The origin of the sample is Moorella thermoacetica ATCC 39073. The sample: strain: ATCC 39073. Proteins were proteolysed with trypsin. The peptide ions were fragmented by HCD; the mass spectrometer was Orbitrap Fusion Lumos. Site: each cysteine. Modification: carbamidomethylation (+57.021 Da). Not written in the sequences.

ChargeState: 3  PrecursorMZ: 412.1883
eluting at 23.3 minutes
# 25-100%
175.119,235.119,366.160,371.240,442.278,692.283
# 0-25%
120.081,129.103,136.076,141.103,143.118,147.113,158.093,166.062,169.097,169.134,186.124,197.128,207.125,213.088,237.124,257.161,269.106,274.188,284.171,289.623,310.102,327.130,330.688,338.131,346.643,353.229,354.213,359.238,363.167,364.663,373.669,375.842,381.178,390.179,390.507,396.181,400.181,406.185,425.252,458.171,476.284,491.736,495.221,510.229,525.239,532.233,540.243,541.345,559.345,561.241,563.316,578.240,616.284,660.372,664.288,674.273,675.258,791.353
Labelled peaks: nothing assigned
Proposed sequence: unassigned
Observed mass: 1233.543 Da